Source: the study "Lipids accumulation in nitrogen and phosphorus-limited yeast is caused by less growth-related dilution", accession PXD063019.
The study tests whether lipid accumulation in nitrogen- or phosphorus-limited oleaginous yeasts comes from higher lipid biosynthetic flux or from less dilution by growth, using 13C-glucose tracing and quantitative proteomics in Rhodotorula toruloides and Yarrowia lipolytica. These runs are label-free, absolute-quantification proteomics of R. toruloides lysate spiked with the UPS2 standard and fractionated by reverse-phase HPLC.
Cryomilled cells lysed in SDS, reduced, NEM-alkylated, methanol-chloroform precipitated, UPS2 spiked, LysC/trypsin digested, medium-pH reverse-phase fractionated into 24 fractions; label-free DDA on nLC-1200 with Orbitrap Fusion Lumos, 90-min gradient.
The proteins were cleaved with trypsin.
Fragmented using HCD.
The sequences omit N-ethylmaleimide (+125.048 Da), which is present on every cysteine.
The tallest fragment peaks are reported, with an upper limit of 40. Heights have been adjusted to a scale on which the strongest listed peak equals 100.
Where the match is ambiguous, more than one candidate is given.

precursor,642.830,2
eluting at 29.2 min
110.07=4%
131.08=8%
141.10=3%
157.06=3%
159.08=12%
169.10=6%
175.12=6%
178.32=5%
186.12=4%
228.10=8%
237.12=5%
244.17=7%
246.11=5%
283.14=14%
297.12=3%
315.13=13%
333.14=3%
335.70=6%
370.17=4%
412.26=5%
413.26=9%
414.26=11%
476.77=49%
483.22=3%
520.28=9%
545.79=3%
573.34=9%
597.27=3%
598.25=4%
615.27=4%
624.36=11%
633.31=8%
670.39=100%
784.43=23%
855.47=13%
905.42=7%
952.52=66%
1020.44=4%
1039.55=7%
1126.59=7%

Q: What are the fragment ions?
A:
175.12  y1 +R
573.34  y5
670.39  y6 +P
335.70  y6++
784.43  y7 +N
855.47  y8 +A
952.52  y9 +P
476.77  y9++
1039.55  y10 +S
520.28  y10++
1126.59  y11 +S
159.08  b2 +SA
246.11  b3 +S
333.14  b4 +S
615.27  b7 +PAN
228.10  b3-H2O
315.13  b4-H2O
483.22  b6-H2O
597.27  b7-H2O
598.25  b7-NH3
131.08  a2
141.10  internal-PA-CO
169.10  internal-PA
283.14  internal-PAN
370.17  internal-SPAN

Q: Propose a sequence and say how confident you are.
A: SASSPANPPSTLR
Estimated confidence: 0.99
Close rivals: none

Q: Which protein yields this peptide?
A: FGENESH: predicted gene_7.283 protein (FGENESH: predicted gene_7.283, A0A0K3CHE9, Rhodotorula toruloides), residues 779 to 791; number of other genes with the same peptide: 2.

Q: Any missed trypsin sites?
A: No.

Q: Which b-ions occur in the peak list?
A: b2, b3, b4 and b7.

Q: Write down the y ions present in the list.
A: y1, y5, y6, y7, y8, y9, y10 and y11.